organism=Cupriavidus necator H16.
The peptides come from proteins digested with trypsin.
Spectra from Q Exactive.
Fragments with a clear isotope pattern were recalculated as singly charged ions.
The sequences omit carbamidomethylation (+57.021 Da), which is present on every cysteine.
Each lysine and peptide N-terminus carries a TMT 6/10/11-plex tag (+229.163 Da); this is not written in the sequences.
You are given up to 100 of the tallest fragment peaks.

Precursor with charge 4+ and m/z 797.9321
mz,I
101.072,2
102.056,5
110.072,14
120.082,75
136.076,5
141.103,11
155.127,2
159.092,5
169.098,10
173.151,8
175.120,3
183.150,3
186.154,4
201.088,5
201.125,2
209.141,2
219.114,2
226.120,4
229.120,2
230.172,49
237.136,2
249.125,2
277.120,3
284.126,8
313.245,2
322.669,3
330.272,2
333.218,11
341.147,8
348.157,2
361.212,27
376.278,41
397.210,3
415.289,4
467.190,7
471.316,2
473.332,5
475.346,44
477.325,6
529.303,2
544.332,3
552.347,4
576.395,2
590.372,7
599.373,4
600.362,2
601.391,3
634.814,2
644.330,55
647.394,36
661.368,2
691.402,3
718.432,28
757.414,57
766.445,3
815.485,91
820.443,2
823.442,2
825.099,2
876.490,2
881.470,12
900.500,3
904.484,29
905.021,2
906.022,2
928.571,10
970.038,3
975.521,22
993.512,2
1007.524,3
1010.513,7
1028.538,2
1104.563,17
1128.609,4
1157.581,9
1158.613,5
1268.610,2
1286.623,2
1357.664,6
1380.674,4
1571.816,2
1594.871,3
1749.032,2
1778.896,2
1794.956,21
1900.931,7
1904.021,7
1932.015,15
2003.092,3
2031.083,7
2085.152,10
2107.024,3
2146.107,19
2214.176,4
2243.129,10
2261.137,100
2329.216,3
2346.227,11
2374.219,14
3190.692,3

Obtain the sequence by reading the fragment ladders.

The precursor ion (m/z 797.9321, charge 4+) has a neutral mass of 3187.699 Da.

y series, C-terminal end first, starting from the mass of water plus a proton (19.018):
y1 376.278: +357.260 = K(+229.16)
y2 475.346: +99.068 = V
y3 590.372: +115.026 = D
y4 647.394: +57.022 = G
y5 718.432: +71.038 = A
y6 815.485: +97.053 = P
y7 928.571: +113.086 = L/I
y 2085.152: +1156.581 = a gap, not read here
y 2214.176: +129.024 = E
The last y ion falls 974.53 short of MH+, which corresponds to a gap, not read here

b series, reading in from the N-terminus, initial value a proton (1.007):
b1 361.212: +360.205 = M with the terminal +229.16
b3 529.303: +168.091 = a gap that may be A + P (this step gives no order)
b4 644.330: +115.027 = D
b5 757.414: +113.084 = L/I
b6 904.484: +147.070 = F
b7 975.521: +71.037 = A
b8 1104.563: +129.042 = E
b10 1380.674: +276.111 = a gap that may be E + F (this step gives no order)
b12 1794.956: +414.282 = a gap that may be G + K(+229.16) (this step gives no order)
b13 1932.015: +137.059 = H
b14 2031.083: +99.068 = V
b15 2146.107: +115.024 = D
b16 2261.137: +115.030 = D
b17 2374.219: +113.082 = L/I

Partial sequence: M<168.091>DLFAE<276.111><414.282>HVDDLPAGDVK. Mass does not tell L from I, so L stands for either.

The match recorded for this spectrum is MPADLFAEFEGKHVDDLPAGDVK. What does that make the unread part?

168.091: PA, 168.090 by calculation
276.111: FE, 276.111 by calculation
414.282: GK[TMT6plex], 414.279 by calculation
The peptide's calculated mass is 3187.683 Da.

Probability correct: 0.99
Ions assigned: 102.056 immonium E, 110.072 immonium H, 120.082 immonium F, 141.103 internal-PA-CO, 169.098 internal-PA, 201.088 internal-AE, 201.125 internal-DL-CO, 209.141 internal-HV-CO, 219.114 internal-FA, 226.120 internal-PAG, 229.120 internal-DL, 230.172 intact tag, 237.136 internal-HV, 249.125 internal-EF-CO, 277.120 internal-EF, 284.126 internal-PAD, 333.218 a1, 341.147 internal-PAGD, 348.157 internal-FAE, 361.212 b1, 376.278 y1, 397.210 internal-PADL, 415.289 internal-GK, 467.190 internal-HVDD, 475.346 y2, 529.303 b3, 544.332 internal-EGK, 552.347 internal-GKH, 590.372 y3, 644.330 b4, 647.394 y4, 691.402 internal-FEGK, 718.432 y5, 757.414 b5, 815.485 y6, 876.490 a6, 904.484 b6, 905.021 y13 2+, 928.571 y7, 975.521 b7, 1007.524 b14-NH3 2+, 1104.563 b8, 1380.674 b10, 1794.956 b12, 1904.021 a13, 1932.015 b13, 2003.092 a14, 2031.083 b14, 2085.152 y15, 2146.107 b15, 2214.176 y16, 2243.129 b16-H2O, 2261.137 b16, 2346.227 a17, 2374.219 b17